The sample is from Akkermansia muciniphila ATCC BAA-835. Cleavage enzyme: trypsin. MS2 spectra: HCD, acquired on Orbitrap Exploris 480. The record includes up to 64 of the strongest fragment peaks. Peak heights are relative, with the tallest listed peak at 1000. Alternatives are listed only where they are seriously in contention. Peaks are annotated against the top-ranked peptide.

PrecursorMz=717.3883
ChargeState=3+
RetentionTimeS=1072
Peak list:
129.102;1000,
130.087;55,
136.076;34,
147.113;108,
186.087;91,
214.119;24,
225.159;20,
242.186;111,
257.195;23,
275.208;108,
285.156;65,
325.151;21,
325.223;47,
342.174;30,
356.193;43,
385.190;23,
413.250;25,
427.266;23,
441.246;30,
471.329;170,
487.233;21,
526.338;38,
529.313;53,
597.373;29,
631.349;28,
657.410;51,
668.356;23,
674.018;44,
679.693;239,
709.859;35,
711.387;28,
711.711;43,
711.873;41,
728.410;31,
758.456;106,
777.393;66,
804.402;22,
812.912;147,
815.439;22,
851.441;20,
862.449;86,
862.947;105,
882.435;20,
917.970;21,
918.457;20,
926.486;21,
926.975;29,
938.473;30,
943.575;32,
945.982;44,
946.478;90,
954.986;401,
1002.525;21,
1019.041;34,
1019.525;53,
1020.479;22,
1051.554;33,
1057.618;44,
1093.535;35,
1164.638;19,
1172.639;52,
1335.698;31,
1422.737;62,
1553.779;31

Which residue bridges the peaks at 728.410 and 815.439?
A difference of 87.029 is observed; it matches serine (S), residue mass 87.032.

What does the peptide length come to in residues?
It has 19 residues.

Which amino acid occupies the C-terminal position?
Lysine, i.e. K.

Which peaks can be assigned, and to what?
147.11 -> y1, 275.21 -> y2, 471.33 -> y4, 657.41 -> y5, 758.46 -> y6, 943.58 -> y8, 1057.62 -> y9, 529.31 -> y9++, 1172.64 -> y10, 1335.70 -> y11, 668.36 -> y11++, 1422.74 -> y12, 711.87 -> y12++, 1553.78 -> y13, 777.39 -> y13++, 812.91 -> y14++, 862.45 -> y15++, 926.49 -> y16++, 954.99 -> y17++, 1019.04 -> y18++, 679.69 -> y18+++, 242.19 -> b2, 427.27 -> b4, 526.34 -> b5, 597.37 -> b6, 728.41 -> b7, 815.44 -> b8, 1093.54 -> b10, 938.47 -> b17++, 1002.53 -> b18++, 129.10 -> y1-H2O, 130.09 -> y1-NH3, 257.20 -> y2-H2O, 804.40 -> y14-NH3++, 917.97 -> y16-NH3++, 945.98 -> y17-H2O++, 946.48 -> y17-NH3++, 225.16 -> b2-NH3, 356.19 -> b7-NH3++, 711.39 -> parent-H2O+++, 711.71 -> parent-NH3+++, 186.09 -> internal GQ, 285.16 -> internal GQV, 325.22 -> internal PVK, 385.19 -> internal TWP, 413.25 -> internal KGQV, 136.08 -> imm(Y), 862.95 -> y15++ iso1

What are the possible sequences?
#1 IKGQVAMSYDNGKTWPVKK 0.99